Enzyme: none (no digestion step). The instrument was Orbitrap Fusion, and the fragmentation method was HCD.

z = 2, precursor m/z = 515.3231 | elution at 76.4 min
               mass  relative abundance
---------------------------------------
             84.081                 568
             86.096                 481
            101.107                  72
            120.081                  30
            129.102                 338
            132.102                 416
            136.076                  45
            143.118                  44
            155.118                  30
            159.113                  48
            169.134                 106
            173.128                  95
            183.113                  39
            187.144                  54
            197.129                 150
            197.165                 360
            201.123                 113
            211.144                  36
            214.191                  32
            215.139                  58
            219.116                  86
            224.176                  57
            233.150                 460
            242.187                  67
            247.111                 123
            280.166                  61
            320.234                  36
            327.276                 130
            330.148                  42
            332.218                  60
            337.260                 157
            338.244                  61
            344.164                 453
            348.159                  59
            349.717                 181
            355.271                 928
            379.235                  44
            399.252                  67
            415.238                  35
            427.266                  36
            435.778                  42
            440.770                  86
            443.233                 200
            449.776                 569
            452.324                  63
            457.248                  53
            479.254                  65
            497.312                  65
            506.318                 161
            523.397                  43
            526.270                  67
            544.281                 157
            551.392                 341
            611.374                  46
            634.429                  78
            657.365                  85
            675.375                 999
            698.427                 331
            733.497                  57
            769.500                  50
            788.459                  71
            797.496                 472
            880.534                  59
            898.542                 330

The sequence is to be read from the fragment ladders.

A precursor at m/z 515.3231 with charge 2+ means a neutral mass of 1028.632 Da.

y series (read from the C-terminus; start 19.018, water plus a proton):
y1 132.102: +113.084 = L/I
y2 233.150: +101.048 = T
y3 332.218: +99.068 = V
y4 479.254: +147.036 = M(+15.99)
y6 675.375: +196.121 = tentatively P + V, order unknown
y7 788.459: +113.084 = L/I
Last y ion to MH+: 241.18 = tentatively K + L/I, order unknown

b-ion ladder, read starting at the N-terminus, from a single proton (1.007):
b2 242.187: +241.180 = tentatively K + L/I, order unknown
b3 355.271: +113.084 = L/I
b4 452.324: +97.053 = P
b5 551.392: +99.068 = V
b6 698.427: +147.035 = M(+15.99)
b7 797.496: +99.069 = V
b8 898.542: +101.046 = T
Gap from the last b ion to MH+ - H2O: 113.09 = L/I

So far the sequence reads (241.180 Da)LPVM(ox)VTL, with masses in place of the unread parts. Mass does not tell L from I, so L stands for either.

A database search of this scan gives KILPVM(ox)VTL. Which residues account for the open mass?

241.180: KI, 241.179 by calculation
Calculated mass 1028.630 Da; observed 1028.632 Da.

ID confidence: 99%
Explained peaks: y6 (675.375) | b3 (355.271) | b8++ (449.776) | imm. K-NH3 (84.081) | imm. L/I (86.096) | b7 (797.496) | y2 (233.150) | int. PVM(ox) (344.164) | y1 (132.102) | b5 (551.392) | b6 (698.427) | b8 (898.542) | int. PVM(ox)V (443.233) | b6++ (349.717) | precursor-H2O++ (506.318) | b3-H2O (337.260) | int. PVM(ox)VT (544.281) | int. PV (197.129) | a3 (327.276) | int. VM(ox) (247.111) | int. VT (201.123) | int. PV-CO (169.134) | int. VT-CO (173.128) | b8-H2O++ (440.770) | int. VM(ox)-CO (219.116) | y6-H2O (657.365) | b6-CH4SO (634.429) | a1 (101.107) | y7 (788.459) | b7++ (399.252) | b2 (242.187) | y4 (479.254) | b4 (452.324) | b3-NH3 (338.244) | y3 (332.218) | int. M(ox)VT (348.159) | b8-H2O (880.534) | y2-H2O (215.139) | b2-H2O (224.176) | b7-CH4SO (733.497) | int. LPVM(ox) (457.248) | a7 (769.500) | y6-CH4SO (611.374) | a5 (523.397) | int. M(ox)VT-H2O (330.148) | int. VT-H2O (183.113) | int. LP (211.144) | a2 (214.191)